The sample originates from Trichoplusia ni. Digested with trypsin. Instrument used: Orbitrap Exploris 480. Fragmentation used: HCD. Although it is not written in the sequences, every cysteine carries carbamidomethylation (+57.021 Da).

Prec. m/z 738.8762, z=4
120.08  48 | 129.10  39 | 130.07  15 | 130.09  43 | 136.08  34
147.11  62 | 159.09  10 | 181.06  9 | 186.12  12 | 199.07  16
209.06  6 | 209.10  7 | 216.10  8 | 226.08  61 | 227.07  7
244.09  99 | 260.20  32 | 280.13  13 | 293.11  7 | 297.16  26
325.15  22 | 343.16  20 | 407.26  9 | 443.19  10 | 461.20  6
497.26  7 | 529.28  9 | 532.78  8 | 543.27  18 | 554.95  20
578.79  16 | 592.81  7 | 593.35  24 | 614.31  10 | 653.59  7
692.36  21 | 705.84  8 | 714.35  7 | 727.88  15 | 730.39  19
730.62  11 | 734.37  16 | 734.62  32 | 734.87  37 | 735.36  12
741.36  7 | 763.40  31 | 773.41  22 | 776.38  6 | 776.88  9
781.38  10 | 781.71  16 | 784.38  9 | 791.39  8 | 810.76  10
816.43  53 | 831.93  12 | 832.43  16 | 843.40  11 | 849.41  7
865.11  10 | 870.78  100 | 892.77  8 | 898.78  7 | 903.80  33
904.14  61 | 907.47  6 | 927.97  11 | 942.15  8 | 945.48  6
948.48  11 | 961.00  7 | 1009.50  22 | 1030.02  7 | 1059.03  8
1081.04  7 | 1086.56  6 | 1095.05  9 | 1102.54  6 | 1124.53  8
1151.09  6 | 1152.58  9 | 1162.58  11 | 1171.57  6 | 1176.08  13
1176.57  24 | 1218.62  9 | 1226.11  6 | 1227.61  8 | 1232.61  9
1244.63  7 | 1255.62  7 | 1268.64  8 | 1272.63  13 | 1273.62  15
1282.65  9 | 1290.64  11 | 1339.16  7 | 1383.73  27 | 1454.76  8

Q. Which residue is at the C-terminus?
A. Lysine (K)

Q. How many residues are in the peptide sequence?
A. Residue count: 24.

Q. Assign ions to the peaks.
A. 147.11: y(1) | 260.20: y(2) | 407.26: y(3) | 593.35: y(4) | 1383.73: y(10) | 692.36: y(10)(2+) | 1454.76: y(11) | 727.88: y(11)(2+) | 763.40: y(12)(2+) | 831.93: y(13)(2+) | 554.95: y(13)(3+) | 730.39: y(18)(3+) | 773.41: y(19)(3+) | 816.43: y(20)(3+) | 870.78: y(21)(3+) | 903.80: y(22)(3+) | 244.09: b(2) | 343.16: b(3) | 1290.64: b(11) | 714.35: b(12)(2+) | 1273.62: b(21)(2+) | 849.41: b(21)(3+) | 129.10: y(1)-H2O | 130.09: y(1)-NH3 | 1151.09: y(19)-NH3(2+) | 226.08: b(2)-H2O | 227.07: b(2)-NH3 | 325.15: b(3)-H2O | 1272.63: b(11)-H2O | 705.84: b(12)-NH3(2+) | 741.36: b(13)-NH3(2+) | 776.38: b(14)-H2O(2+) | 776.88: b(14)-NH3(2+) | 1171.57: b(20)-H2O(2+) | 216.10: a(2) | 734.37: prec-H2O(4+) | 734.62: prec-NH3(4+) | 209.10: int HA | 293.11: int YE | 297.16: int APQ | 791.39: int PQFRFD | 120.08: imm F | 136.08: imm Y | 159.09: imm W | 734.87: prec-NH3(4+) 13C | 832.43: y(13)(2+) 13C | 904.14: y(22)(3+) 13C

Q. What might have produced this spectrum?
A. ENVYEELRASVHAAPQFRFDWFLK
ID confidence: 0.99

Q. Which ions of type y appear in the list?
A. y1, y2, y3, y4, y10, y11, y12, y13, y18, y19, y20, y21 and y22.

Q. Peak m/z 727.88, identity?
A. Assignment for m/z 727.88: y(11)(2+), i.e. the last 11 residues (APQFRFDWFLK), charge 2+.

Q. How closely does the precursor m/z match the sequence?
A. The calculated m/z comes out at 738.8752, for an error of +1.3 ppm.